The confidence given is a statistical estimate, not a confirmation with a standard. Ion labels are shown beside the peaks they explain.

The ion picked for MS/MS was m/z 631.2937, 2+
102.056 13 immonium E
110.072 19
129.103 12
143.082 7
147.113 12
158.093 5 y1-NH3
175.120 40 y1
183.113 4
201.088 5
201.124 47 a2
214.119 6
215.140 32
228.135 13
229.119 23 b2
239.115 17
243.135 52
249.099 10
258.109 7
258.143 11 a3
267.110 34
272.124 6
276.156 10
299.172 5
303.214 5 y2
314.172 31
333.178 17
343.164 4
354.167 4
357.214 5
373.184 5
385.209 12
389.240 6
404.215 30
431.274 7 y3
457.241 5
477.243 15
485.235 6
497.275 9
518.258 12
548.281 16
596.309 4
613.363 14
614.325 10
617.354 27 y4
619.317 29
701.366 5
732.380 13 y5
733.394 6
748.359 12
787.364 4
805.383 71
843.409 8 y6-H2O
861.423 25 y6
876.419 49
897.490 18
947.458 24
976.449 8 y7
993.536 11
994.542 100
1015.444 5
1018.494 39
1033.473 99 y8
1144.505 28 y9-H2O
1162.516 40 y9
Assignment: VEGDEDWQKR (0.99)
PTMs: none | Theoretical neutral mass: 1260.5735 Da | Precursor mass error: -0.5 ppm | Bond coverage: 9 of 9 | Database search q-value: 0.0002 | Protein: DNA-directed RNA polymerase subunit beta (rpoB, A0ABY3Z409) | Organism: Streptomyces rimosus | Precursor neutral mass: 1260.573 Da | Residues whose order the peaks leave open: none

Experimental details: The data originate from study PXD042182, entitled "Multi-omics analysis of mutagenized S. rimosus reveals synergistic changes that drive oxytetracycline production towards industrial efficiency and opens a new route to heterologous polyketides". The biological material was derived from Streptomyces rimosus subsp. rimosus. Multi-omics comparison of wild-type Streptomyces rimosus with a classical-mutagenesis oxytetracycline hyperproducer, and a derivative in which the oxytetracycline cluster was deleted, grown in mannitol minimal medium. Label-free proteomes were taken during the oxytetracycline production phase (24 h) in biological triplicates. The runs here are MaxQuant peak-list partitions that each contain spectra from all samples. Experimental condition: material: cells. The protease here was trypsin. Measurements were performed with Q Exactive HF as the instrument. Fragment m/z values are singly charged equivalents where a charge could be assigned, and as recorded otherwise.